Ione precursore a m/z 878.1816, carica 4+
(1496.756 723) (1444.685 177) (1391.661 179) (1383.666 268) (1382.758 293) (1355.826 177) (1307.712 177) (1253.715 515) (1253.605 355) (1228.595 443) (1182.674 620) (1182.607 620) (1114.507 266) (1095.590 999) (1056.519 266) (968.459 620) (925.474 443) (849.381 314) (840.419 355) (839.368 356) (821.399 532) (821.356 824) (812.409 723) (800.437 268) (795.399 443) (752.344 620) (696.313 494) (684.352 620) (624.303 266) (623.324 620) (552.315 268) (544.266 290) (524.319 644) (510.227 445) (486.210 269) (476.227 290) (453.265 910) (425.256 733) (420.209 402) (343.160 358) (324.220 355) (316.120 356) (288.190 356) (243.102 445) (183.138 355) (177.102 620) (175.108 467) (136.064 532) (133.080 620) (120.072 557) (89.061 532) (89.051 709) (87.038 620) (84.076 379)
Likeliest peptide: (cam)-APHFLESFQNYAPLLEVNEASGLLQC(cam)VHLR - weak, 50%; or APH(cam)FLESFQNYAPLLEVNEASGLLQC(cam)VHLR - very weak, 20%; or another sequence or form - very weak, 30%
Localization is not certain.
Measured neutral mass: 3508.697 Da
Explained peaks under the best match: 288.190: y_2, 425.256: y_3, 524.319: y_4, 684.352: y_5, 812.409: y_6, 925.474: y_7, 1095.590: y_9, 1182.674: y_10, 1253.715: y_11, 1382.758: y_12, 1496.756: y_13, 510.227: b_4, 623.324: b_5, 752.344: b_6, 839.368: b_7, 420.209: b_7(2+), 1114.507: b_9, 1228.595: b_10, 1391.661: b_11, 696.313: b_11(2+), 795.399: y_6-17, 1253.605: y_22-18(2+), 821.399: b_7-18, 968.459: b_8-18, 1444.685: b_12-18, 243.102: internal QN, 324.220: internal PLL, 343.160: internal EVN, 453.265: internal PLLE, 624.303: internal PHFLE

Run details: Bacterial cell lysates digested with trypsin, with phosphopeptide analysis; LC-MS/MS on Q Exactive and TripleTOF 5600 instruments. The sample: organism: Helicobacter pylori. The proteins underwent trypsin digestion.